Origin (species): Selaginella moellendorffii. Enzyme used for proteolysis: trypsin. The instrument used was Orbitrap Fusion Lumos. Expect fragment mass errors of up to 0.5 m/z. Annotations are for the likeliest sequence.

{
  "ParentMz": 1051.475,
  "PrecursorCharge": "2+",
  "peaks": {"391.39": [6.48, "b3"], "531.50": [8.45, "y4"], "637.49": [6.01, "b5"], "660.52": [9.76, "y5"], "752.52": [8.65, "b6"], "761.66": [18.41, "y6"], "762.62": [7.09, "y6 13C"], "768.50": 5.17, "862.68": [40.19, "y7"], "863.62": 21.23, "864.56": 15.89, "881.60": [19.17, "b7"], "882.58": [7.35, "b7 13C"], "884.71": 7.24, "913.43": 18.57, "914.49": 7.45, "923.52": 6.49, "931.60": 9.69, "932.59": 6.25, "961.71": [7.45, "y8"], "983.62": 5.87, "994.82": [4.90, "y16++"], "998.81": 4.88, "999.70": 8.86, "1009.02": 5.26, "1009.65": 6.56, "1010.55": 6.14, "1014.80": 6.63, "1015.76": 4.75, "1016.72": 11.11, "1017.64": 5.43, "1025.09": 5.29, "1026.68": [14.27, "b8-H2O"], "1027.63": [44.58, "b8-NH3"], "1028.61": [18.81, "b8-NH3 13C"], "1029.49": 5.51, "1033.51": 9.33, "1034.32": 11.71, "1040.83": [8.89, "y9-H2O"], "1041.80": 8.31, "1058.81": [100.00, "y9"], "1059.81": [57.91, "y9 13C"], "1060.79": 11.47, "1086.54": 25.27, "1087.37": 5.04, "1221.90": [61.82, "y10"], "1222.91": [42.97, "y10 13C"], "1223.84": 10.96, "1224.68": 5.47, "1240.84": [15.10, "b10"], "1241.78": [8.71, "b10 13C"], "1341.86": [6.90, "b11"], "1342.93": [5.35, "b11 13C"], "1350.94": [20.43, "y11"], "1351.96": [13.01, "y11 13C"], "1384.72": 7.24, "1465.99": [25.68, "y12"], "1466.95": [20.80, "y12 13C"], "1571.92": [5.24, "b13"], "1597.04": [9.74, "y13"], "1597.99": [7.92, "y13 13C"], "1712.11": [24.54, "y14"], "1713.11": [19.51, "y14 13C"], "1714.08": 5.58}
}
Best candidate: NYIDMDEYPVTTELQDR
Posterior probability: 0.99
Mods: none | Chemical formula: C90H136N22O34S | Theoretical neutral mass: 2100.9310 Da | Share of listed intensity explained: 71% | Backbone bonds with an ion: 12 of 16 | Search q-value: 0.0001 | Residues whose order the peaks leave open: Y2-I3, L14-R17